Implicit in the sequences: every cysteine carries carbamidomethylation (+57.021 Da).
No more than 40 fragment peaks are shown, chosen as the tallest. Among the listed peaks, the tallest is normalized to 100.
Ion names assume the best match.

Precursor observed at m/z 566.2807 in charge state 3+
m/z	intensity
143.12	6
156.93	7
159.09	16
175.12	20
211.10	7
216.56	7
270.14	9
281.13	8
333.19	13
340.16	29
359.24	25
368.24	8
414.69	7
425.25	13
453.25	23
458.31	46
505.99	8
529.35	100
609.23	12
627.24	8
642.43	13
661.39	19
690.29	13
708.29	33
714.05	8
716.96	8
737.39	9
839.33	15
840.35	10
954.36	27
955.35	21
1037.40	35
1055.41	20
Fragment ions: 175.12 is y1+ +R; 359.24 is y3+ +AL; 458.31 is y4+ +V; 529.35 is y5+ +A; 642.43 is y6+ +L; 609.23 is b6+; 708.29 is b7+ +V; 839.33 is b8+ +M; 954.36 is b9+ +D; 1055.41 is b10+ +T; 690.29 is b7-H2O+; 1037.40 is b10-H2O+
Best hit: [Gln->pyro-Glu]-QSEGHSVMDTLAVALR - 99%
Modifications: cyclisation to pyroglutamate on the N-terminus
Precursor mass error: -2.8 ppm
Bonds covered: 9 of 15
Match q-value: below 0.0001
Source protein: Rab effector MyRIP (MYRIP, Q8NFW9)
Location: 181-196
Neutral mass: 1695.820 Da

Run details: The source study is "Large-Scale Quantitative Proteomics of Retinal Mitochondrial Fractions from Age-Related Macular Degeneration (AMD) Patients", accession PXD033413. The origin of the sample is Homo sapiens. Conditions of this sample: material: retinal pigment epithelium, organelle-enriched fraction; clinical group: no AMD (Minnesota Grading System stage 1). The digesting enzyme was trypsin. MS instrument: Orbitrap Fusion Lumos.